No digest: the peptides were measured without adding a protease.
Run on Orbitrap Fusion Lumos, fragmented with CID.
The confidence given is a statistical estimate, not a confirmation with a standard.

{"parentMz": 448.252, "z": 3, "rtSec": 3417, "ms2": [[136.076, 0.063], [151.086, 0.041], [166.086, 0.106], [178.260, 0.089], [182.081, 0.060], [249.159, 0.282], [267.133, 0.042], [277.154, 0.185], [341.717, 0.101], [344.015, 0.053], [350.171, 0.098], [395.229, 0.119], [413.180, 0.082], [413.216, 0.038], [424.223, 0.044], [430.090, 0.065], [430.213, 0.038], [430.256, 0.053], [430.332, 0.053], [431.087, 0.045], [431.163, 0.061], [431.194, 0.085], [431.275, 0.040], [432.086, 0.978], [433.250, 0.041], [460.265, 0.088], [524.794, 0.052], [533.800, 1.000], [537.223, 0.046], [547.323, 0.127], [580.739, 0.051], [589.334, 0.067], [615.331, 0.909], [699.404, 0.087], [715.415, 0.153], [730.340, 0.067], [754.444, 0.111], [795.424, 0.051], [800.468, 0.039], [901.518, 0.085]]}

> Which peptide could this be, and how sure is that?
IYFPKKEAVTF
Reliability: very strong, 99%

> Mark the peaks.
136.08: immonium Y, 166.09: y1, 249.16: a2, 267.13: y2, 277.15: b2, 424.22: b3, 460.27: y8²⁺, 524.79: y9-H2O²⁺, 533.80: y9²⁺, 589.33: b10²⁺, 615.33: y10²⁺, 901.52: y8-H2O

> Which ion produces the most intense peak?
The m/z 533.800 peak is y9²⁺, meaning the last 9 residues (FPKKEAVTF), charge 2+.

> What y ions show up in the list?
y1, y2, y8, y9 and y10.

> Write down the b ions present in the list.
b2, b3 and b10.

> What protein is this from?
Phospholipase A-2-activating protein (PLAA, Q9Y263), residues 533 to 543.